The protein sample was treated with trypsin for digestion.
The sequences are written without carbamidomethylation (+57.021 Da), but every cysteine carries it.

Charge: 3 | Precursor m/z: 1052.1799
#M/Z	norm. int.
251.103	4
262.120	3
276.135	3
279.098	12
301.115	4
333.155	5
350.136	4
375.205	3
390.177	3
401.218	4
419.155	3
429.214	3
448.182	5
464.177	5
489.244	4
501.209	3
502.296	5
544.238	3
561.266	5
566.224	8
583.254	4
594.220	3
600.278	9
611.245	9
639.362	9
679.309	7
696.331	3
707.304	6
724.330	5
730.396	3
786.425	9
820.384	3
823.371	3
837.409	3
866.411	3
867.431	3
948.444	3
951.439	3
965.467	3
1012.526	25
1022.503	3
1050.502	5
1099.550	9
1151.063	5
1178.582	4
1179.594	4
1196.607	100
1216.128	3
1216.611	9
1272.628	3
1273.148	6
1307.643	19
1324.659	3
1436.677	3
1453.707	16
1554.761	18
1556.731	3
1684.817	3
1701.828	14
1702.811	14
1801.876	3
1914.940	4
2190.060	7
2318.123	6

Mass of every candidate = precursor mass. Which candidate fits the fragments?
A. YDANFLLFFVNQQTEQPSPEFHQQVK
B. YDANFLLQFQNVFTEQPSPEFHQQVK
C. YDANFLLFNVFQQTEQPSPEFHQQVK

B - YDANFLLQFQNVFTEQPSPEFHQQVK. Matched b and y ion counts: 19 for A, 22 for B and 19 for C.

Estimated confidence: secure, 99%
Annotated peaks:
- 251.103: a_2
- 262.120: int(NF)
- 276.135: int(QF)
- 279.098: b_2
- 301.115: int(DAN)
- 333.155: int(ANF)
- 350.136: b_3
- 375.205: int(NFL)
- 390.177: int(FQN)
- 448.182: int(DANF)
- 464.177: b_4
- 489.244: int(FQNV)
- 502.296: y_4
- 583.254: a_5
- 594.220: b_5-17
- 611.245: b_5
- 639.362: y_5
- 696.331: a_6
- 707.304: b_6-17
- 724.330: b_6
- 786.425: y_6
- 820.384: b_7-17
- 837.409: b_7
- 948.444: b_8-17
- 965.467: b_8
- 1012.526: y_8
- 1099.550: y_9
- 1151.063: y_19-17(2+)
- 1178.582: y_10-18
- 1179.594: y_10-17
- 1196.607: y_10
- 1216.128: y_20(2+)
- 1272.628: y_21(2+)
- 1307.643: y_11-17
- 1324.659: y_11
- 1436.677: b_12-17
- 1453.707: b_12
- 1554.761: y_13
- 1684.817: b_14-17
- 1701.828: b_14
- 1914.940: y_16
- 2190.060: y_18
- 2318.123: y_19